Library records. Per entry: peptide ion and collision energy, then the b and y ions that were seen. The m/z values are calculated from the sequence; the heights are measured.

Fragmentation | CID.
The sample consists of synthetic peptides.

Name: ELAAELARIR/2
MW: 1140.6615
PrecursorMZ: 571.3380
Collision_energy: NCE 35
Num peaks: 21
175.12 13 y1
243.13 9 b2
288.20 10 y2
314.17 26 b3
379.24 4 y6(2+)
385.21 4 b4
414.76 7 y7(2+)
427.74 12 b8(2+)
444.30 5 y3
450.27 27 y8(2+)
506.82 100 y9(2+)
514.25 6 b5
515.34 12 y4
627.33 2 b6
628.43 18 y5
698.37 4 b7
757.47 9 y6
828.51 9 y7
854.47 19 b8
899.54 9 y8
967.56 30 b9

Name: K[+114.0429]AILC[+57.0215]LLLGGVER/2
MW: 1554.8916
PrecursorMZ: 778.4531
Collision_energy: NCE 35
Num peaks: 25
304.16 4 y2
314.18 16 b2
315.68 1 y6(2+)
403.23 4 y3
427.27 50 b3
428.77 6 y8(2+)
460.25 18 y4
517.27 100 y5
540.35 33 b4
630.36 62 y6
691.40 1 b12(2+)
700.38 20 b5
743.44 36 y7
813.47 21 b6
856.53 27 y8
926.55 41 b7
1016.56 71 y9
1039.63 69 b8
1096.65 15 b9
1129.64 91 y10
1153.68 4 b10
1242.72 54 y11
1252.74 7 b11
1313.76 5 y12
1381.79 8 b12

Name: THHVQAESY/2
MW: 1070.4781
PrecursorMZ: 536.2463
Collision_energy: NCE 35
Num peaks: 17
182.08 23 y1
269.11 45 y2
302.15 2 b5(2+)
337.67 3 b6(2+)
376.17 8 b3
402.19 9 b7(2+)
417.19 1 y7(2+)
445.71 100 b8(2+)
469.19 13 y4
475.24 16 b4
597.25 12 y5
603.30 25 b5
674.34 12 b6
696.32 4 y6
803.38 42 b7
833.38 3 y7
890.41 13 b8

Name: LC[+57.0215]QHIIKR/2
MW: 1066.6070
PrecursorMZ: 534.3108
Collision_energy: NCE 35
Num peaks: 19
175.12 27 y1
265.19 1 y4(2+)
274.12 21 b2
303.21 25 y2
333.72 5 y5(2+)
383.21 2 b6(2+)
397.75 13 y6(2+)
402.18 8 b3
416.30 49 y3
447.25 4 b7(2+)
477.77 100 y7(2+)
529.38 29 y4
539.24 12 b4
652.32 42 b5
666.44 64 y5
765.41 40 b6
794.50 85 y6
893.50 26 b7
954.53 4 y7

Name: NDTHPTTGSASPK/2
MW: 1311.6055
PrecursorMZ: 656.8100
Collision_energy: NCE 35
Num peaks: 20
244.17 4 y2
331.12 12 b3
412.68 1 b8(2+)
423.22 3 y9(2+)
456.20 3 b9(2+)
468.18 22 b4
489.27 2 y5
491.75 4 y10(2+)
535.23 3 b11(2+)
542.28 41 y11(2+)
565.24 2 b5
599.79 7 y12(2+)
647.34 88 y7
666.28 11 b6
748.38 5 y8
845.44 100 y9
911.39 2 b9
982.42 15 b10
1069.45 7 b11
1083.54 1 y11

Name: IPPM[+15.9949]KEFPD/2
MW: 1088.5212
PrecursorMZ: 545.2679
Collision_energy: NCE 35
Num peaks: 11
211.14 6 b2
231.10 6 y2
378.17 1 y3
430.22 2 b7(2+)
440.20 17 y7(2+)
478.75 5 b8(2+)
488.73 100 y8(2+)
712.37 1 b6
859.44 11 b7
879.39 41 y7
976.44 1 y8

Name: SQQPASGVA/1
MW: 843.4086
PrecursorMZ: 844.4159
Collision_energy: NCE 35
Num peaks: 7
344.16 2 b3
501.27 61 y6
512.25 6 b5
599.28 8 b6
629.33 14 y7
656.30 8 b7
755.37 100 b8

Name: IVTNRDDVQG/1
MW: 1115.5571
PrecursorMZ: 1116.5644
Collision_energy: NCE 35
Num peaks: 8
584.35 5 b5
689.32 3 y6
699.38 20 b6
803.36 3 y7
814.41 100 b7
904.41 4 y8
913.47 11 b8
1041.53 20 b9